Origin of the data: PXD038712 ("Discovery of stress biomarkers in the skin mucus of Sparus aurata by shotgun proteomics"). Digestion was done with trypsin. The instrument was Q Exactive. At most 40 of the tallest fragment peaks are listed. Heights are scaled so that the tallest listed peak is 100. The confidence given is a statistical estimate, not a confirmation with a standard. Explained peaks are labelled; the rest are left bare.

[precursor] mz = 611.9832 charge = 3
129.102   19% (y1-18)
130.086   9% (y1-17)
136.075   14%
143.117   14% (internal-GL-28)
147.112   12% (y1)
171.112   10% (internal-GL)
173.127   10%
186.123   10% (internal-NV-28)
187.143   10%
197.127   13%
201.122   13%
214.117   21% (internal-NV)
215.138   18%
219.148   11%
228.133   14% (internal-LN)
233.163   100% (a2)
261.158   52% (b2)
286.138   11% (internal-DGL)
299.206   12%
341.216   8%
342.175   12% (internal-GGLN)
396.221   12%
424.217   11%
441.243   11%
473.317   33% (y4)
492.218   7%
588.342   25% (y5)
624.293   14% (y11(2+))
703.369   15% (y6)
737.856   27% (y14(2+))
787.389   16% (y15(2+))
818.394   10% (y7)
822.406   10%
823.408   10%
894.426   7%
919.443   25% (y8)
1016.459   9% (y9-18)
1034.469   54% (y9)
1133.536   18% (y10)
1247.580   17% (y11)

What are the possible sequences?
{"LFVGGLNVDTDDDGLRK": "near certain"}

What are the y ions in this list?
y1, y4, y5, y6, y7, y8, y9, y10, y11, y14 and y15.

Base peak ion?
You are looking at a2 at m/z 233.163, which corresponds to the first 2 residues (LF), charge 1+, minus CO.

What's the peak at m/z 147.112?
That peak, m/z 147.112, is y1: the last residue (K), charge 1+.

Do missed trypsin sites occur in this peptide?
1 missed: after R16.